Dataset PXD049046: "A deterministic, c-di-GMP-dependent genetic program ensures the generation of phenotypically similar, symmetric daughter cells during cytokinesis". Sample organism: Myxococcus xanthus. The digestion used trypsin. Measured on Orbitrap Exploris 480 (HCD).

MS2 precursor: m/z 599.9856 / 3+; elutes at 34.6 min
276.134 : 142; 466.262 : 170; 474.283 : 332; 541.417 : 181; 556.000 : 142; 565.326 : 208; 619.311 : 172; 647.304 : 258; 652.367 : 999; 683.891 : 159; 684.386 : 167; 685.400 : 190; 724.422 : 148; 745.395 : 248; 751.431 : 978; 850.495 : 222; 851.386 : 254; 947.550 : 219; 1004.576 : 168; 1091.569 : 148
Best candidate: FQEEIFGPVVSVATFK
Estimated probability: 99%
Formula: C86H128N18O24
Calculated monoisotopic mass: 1796.9349 Da
Precursor mass error: +0.0 ppm
Cleavages seen: 9 of 15
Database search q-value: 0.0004
Observed mass: 1796.935 Da
Residues the ladder does not order: F1-Q2, E3-I5, A13-K16
Ion assignments: 276.134 = b2 | 466.262 = y4 | 474.283 = y9^2 | 565.326 = y5 | 647.304 = b5 | 652.367 = y6 | 751.431 = y7 | 850.495 = y8 | 851.386 = b7 | 947.550 = y9 | 1004.576 = y10